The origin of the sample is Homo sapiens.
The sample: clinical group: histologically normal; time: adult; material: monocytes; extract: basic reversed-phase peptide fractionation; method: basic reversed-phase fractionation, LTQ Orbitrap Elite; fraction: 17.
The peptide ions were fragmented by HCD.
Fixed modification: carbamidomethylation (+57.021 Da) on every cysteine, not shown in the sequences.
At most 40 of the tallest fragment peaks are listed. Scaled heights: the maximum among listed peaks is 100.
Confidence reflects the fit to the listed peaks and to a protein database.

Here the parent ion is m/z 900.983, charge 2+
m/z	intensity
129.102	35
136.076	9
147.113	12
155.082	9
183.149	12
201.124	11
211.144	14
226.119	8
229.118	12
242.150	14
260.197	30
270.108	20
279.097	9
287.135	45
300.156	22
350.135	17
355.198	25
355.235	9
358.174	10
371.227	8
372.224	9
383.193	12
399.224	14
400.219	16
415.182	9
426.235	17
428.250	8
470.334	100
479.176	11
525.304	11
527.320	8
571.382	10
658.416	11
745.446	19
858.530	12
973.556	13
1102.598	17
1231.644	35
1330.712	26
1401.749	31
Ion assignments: 129.102: y1-H2O | 147.113: y1 | 183.149: internal-PL-CO | 201.124: internal-LS | 211.144: internal-PL | 229.118: internal-DI | 260.197: y2 | 270.108: b2-NH3 | 287.135: b2 | 300.156: internal-DIA | 372.224: a3 | 383.193: b3-NH3 | 399.224: internal-DIAV | 400.219: b3 | 470.334: y4 | 571.382: y5 | 658.416: y6 | 745.446: y7 | 858.530: y8 | 973.556: y9 | 1102.598: y10 | 1231.644: y11 | 1330.712: y12 | 1401.749: y13
Best hit: [Carbamyl]-KDIAVEEDLSSTPLLK, 0.99
Elemental formula: C78H133N19O29; Monoisotopic mass: 1799.9517 Da; Share of listed intensity explained: 75%; Bonds covered: 13 of 15; Species: Homo sapiens; Measured neutral mass: 1799.951 Da; Residues whose order the peaks leave open: K1-D2, P13-L14